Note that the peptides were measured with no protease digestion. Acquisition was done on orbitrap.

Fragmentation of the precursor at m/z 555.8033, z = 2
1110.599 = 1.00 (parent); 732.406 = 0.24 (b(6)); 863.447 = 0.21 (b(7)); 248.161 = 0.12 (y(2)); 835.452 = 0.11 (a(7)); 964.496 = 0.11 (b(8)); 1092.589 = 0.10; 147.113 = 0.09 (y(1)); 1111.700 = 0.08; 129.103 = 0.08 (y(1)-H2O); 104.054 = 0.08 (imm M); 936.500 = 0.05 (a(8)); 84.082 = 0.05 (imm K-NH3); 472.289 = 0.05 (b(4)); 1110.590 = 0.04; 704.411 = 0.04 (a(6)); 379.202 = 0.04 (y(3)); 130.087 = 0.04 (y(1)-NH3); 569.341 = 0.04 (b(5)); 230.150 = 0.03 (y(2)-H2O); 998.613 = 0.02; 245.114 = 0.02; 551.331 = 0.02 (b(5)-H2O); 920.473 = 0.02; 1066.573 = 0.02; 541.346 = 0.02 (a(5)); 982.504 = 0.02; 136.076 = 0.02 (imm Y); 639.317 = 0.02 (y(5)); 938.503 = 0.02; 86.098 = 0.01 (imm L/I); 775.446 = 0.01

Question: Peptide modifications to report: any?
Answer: No.

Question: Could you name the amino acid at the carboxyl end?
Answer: Lysine, K.

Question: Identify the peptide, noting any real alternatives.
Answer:
* RITTPYMTK 99%

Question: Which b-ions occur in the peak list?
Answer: b4, b5, b6, b7 and b8.

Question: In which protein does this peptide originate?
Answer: DNA-directed RNA polymerases I, II, and III subunit RPABC2 (POLR2F, P61218), residues 51 to 59.

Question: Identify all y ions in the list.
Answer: y1, y2, y3 and y5.